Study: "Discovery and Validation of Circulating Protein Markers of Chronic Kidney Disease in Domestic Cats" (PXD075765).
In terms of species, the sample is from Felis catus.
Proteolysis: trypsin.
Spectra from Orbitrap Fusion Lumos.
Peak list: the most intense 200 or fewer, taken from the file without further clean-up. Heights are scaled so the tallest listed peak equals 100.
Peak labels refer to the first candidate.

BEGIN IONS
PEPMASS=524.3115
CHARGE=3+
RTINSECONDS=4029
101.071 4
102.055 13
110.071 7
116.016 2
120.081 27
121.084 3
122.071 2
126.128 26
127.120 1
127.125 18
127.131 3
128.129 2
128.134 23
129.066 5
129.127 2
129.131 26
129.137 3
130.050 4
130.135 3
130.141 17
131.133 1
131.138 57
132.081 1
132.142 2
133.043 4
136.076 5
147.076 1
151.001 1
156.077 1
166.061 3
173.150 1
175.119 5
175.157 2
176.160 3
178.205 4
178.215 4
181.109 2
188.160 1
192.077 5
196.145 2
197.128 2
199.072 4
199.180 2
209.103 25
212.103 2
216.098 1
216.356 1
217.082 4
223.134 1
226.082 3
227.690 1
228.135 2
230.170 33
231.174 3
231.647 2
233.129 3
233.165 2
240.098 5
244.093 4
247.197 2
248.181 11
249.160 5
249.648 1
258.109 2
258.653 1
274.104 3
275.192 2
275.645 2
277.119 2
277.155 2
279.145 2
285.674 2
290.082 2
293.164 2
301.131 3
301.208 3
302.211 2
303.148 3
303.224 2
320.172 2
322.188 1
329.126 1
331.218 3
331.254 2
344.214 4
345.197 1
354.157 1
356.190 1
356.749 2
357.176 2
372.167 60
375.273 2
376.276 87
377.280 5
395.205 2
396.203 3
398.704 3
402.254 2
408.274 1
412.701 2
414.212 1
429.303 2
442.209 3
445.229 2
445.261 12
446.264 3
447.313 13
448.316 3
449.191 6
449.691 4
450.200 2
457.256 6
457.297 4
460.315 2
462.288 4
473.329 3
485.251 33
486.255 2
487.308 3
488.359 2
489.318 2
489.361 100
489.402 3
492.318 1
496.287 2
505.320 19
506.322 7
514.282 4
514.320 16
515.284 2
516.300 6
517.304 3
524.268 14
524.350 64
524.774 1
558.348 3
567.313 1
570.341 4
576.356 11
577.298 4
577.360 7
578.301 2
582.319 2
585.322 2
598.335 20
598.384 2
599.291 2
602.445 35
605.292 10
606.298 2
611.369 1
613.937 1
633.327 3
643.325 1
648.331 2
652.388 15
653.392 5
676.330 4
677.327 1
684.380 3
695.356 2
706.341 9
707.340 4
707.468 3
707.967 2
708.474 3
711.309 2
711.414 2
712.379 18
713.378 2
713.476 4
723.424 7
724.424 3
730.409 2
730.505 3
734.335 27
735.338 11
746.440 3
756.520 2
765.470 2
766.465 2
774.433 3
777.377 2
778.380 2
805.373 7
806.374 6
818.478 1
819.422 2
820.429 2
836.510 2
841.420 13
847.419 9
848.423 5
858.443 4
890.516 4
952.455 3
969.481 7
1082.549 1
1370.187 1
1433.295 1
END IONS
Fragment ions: 376.276 is y1, 489.361 is y2, 602.445 is y3, 730.505 is y4, 209.103 is b2, 372.167 is b3, 485.251 is b4, 598.335 is b5, 712.379 is b6, 841.420 is b7, 969.481 is b8, 713.476 is y4-NH3, 354.157 is b3-H2O, 695.356 is b6-NH3, 412.701 is b7-NH3²⁺, 952.455 is b8-NH3, 181.109 is a2, 457.256 is a4, 570.341 is a5, 684.380 is a6, 216.098 is internal NE-CO, 226.082 is internal NE-H2O, 228.135 is internal LN, 240.098 is internal EQ-H2O, 244.093 is internal NE, 249.160 is internal YI-CO, 258.109 is internal EQ, 277.155 is internal YI, 301.131 is internal HY, 357.176 is internal LNE, 414.212 is internal HYI, 101.071 is imm. Q, 102.055 is imm. E, 110.071 is imm. H, 136.076 is imm. Y, 230.170 is whole tag, 126.128 is reporter ion, 127.120 is reporter ion, 127.125 is reporter ion, 127.131 is reporter ion, 128.129 is reporter ion, 128.134 is reporter ion, 129.127 is reporter ion, 129.131 is reporter ion, 129.137 is reporter ion, 130.135 is reporter ion, 130.141 is reporter ion, 131.133 is reporter ion, 131.138 is reporter ion, 132.142 is reporter ion 13C, 231.174 is whole tag 13C, 377.280 is y1 13C, 486.255 is b4 13C, 713.378 is b6 13C
Assignment: AHYILNEQILK(tmt) (0.99)
PTMs: a TMT 6/10/11-plex tag on K11; Cleavages seen: 9 of 10; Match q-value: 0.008; Source protein: Pregnancy zone protein-like (PZP, A0ABI7YCX2); Taxon: Felis catus; Order taken from the database: A1-H2